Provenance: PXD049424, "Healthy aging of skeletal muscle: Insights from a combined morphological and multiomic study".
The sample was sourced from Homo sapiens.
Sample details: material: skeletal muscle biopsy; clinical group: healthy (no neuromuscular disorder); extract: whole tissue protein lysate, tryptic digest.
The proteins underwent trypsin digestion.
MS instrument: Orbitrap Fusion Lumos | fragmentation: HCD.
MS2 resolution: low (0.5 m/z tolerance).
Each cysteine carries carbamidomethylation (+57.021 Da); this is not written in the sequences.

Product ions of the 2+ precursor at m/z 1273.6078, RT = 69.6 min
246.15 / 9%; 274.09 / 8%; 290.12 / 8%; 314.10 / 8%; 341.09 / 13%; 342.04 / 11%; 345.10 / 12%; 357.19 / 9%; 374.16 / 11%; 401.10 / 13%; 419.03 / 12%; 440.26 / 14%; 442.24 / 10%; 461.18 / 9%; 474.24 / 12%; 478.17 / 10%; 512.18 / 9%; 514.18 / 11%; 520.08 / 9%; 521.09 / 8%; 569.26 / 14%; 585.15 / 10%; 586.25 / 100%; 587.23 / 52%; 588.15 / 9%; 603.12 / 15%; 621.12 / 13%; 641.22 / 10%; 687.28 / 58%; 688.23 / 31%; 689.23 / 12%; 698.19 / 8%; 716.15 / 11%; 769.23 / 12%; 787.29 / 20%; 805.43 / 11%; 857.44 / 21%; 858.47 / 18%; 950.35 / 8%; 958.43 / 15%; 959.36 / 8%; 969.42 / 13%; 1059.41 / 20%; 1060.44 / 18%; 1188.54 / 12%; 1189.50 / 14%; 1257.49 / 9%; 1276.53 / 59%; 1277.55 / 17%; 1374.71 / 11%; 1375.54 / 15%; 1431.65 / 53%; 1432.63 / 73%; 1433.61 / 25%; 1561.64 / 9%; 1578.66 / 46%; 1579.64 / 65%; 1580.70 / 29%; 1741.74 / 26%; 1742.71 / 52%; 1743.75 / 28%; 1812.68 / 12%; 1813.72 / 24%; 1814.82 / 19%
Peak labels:
| m/z | ion |
|---|---|
| 246.15 | y2 +VK |
| 374.16 | y3 +Q |
| 586.25 | y5 +PD |
| 687.28 | y6 +T |
| 857.44 | y8 +GL |
| 958.43 | y9 +T |
| 1059.41 | y10 +T |
| 1188.54 | y11 +E |
| 1374.71 | y13 +VS |
| 1431.65 | y14 +G |
| 1578.66 | y15 +F |
| 1741.74 | y16 +Y |
| 1812.68 | y17 +A |
| 461.18 | b4 |
| 621.12 | b5 +C |
| 357.19 | y3-NH3 |
| 569.26 | y5-NH3 |
| 314.10 | b3-H2O |
| 603.12 | b5-H2O |
| 787.29 | b7-H2O |
| 950.35 | b8-H2O |
| 716.15 | b6-H2O or y14++ |
| 688.23 | y6 isotope |
| 959.36 | y9 isotope |
Rank 1: TTEECLAYFGVSETTGLTPDQVK - 99%
Mods: only the fixed ones | Calculated monoisotopic mass: 2545.1894 Da | Error: +4.6 ppm | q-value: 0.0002 | Source protein: Sarcoplasmic/endoplasmic reticulum calcium ATPase 1 (ATP2A1, O14983) | Position in protein: 8-30 | Species: Homo sapiens | Order not shown by the fragments: T1-E4, V11-S12, G16-L17, P19-D20, V22-K23